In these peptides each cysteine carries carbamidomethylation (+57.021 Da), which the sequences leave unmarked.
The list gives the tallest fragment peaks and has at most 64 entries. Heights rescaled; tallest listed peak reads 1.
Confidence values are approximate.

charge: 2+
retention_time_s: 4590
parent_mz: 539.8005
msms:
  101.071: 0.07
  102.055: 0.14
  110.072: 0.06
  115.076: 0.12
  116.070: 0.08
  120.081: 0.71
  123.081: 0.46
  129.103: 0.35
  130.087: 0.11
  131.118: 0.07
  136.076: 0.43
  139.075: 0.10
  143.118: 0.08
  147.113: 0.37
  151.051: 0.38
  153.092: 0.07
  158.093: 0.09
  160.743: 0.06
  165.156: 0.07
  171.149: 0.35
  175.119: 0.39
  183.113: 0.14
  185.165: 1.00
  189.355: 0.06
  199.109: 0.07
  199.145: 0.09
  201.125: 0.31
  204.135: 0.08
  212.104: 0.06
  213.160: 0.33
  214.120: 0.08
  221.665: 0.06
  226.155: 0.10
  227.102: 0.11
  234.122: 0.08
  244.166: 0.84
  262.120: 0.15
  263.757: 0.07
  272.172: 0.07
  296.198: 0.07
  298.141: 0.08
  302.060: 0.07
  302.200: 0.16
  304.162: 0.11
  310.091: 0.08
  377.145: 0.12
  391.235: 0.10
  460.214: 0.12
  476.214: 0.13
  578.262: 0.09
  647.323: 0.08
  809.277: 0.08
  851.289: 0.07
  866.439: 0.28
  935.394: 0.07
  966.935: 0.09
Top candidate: IVVNFDFPK [0.95]
Modified residues: none; Chemical formula: C53H79N11O13; Calculated mass: 1077.5859 Da; Mass error: +0.5 ppm; Matched intensity: 44%; Measured neutral mass: 1077.586 Da
Identified fragments: F immonium = 120.081, y_1-H2O+ = 129.103, y_1-NH3+ = 130.087, y_1+ = 147.113, a_2+ = 185.165, b_2+ = 213.160, y_2-H2O+ = 226.155, y_2+ = 244.166, int. NFD = 377.145, y_3+ = 391.235, int. VNFD = 476.214, y_7+ = 866.439

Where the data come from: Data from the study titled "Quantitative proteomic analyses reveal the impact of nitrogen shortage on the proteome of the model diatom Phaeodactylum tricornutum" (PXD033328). Organism(s): Phaeodactylum tricornutum. Recorded for this sample: strain: Pt1 CCMP2561; material: cells; time: 7 days. The sample was digested using trypsin. Measured on Q Exactive HF (HCD).